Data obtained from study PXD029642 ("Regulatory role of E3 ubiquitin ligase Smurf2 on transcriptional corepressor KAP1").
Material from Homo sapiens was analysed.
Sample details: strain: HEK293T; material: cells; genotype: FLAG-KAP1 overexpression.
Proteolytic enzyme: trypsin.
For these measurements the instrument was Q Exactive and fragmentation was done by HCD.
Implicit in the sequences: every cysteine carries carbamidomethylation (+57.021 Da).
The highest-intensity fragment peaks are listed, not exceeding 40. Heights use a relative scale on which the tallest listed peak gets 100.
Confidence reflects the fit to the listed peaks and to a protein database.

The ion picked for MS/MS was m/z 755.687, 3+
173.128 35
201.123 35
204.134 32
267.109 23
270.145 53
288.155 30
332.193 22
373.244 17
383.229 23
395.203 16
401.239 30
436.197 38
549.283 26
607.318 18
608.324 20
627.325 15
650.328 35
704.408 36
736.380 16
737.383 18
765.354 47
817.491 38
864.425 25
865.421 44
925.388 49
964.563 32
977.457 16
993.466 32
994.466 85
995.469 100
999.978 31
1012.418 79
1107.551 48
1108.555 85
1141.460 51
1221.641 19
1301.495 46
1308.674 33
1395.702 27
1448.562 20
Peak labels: b(3)+ = 395.203 | y(3)+ = 436.197 | y(4)+ = 549.283 | b(10)++ = 627.325 | y(5)+ = 650.328 | b(6)+ = 704.408 | y(6)+ = 765.354 | b(7)+ = 817.491 | y(7)+ = 925.388 | b(8)+ = 964.563 | y(8)+ = 1012.418 | b(9)-NH3+ = 1107.551 | y(9)+ = 1141.460 | y(10)+ = 1301.495 | y(11)+ = 1448.562
Possible peptides:
- KHEPLVLFCESCDTLTCR - very strong, 99%
Mods: only the fixed ones
Chemical formula: C95H153N27O31S3
Calculated mass: 2264.0388 Da
Protein match: Transcription intermediary factor 1-beta (TRIM28, Q13263)
Organism: Homo sapiens
Observed mass: 2264.039 Da